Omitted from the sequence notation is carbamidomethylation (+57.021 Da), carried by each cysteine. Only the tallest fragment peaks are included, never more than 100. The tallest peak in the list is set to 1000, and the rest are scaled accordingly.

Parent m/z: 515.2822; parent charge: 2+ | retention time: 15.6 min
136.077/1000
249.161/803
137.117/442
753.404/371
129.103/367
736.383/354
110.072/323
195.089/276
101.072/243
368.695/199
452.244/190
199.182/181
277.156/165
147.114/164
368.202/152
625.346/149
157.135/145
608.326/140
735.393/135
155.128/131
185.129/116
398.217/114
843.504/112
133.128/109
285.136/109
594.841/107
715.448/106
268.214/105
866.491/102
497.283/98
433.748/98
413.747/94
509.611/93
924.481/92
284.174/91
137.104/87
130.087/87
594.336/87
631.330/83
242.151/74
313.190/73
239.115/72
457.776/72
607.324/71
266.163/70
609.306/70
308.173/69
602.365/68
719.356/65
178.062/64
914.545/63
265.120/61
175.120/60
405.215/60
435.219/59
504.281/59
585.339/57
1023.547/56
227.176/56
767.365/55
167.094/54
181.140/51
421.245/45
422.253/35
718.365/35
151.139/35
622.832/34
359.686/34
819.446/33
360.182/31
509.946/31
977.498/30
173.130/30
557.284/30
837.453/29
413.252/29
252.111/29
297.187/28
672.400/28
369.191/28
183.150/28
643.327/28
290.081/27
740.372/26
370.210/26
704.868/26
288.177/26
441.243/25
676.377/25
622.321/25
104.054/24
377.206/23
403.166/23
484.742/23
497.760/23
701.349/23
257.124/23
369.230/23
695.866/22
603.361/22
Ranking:
* YLQQVNHK [0.99]
Modified residues: none; Elemental formula: C46H72N14O13; Monoisotopic mass: 1028.5403 Da; Protein: Sterol regulatory element-binding protein 2 (SREBF2, Q12772); Order not fixed by the main ion series: none
Matched peaks: 101.072 is imm. Q | 110.072 is imm. H | 129.103 is y1-H2O | 130.087 is y1-NH3 | 136.077 is imm. Y | 147.114 is y1 | 242.151 is int(LQ) | 249.161 is a2 | 252.111 is int(NH) | 257.124 is int(QQ) | 266.163 is y2-H2O | 277.156 is b2 | 284.174 is y2 | 368.695 is y6-NH3++ | 370.210 is int(LQQ) | 377.206 is y6++ | 398.217 is y3 | 405.215 is b3 | 433.748 is y7++ | 497.283 is y4 | 608.326 is y5-NH3 | 625.346 is y5 | 736.383 is y6-NH3 | 753.404 is y6 | 866.491 is y7
Likely also present: LAQIQQAKK/2 at m/z 514.32, with 185.129 is b2 | 313.190 is b3 | 602.365 is y5 | 715.448 is y6 | 843.504 is y7 | 914.545 is y8

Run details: Biological source: Homo sapiens. Sample details: extract: whole proteome; method: triplex SILAC (light/medium/heavy), basic reversed-phase fractionation, Q Exactive; silac mix: light DMSO, medium lenalidomide 1 uM, heavy lenalidomide 10 uM; fraction: 20. Digest: trypsin. Which fragmentation method? HCD.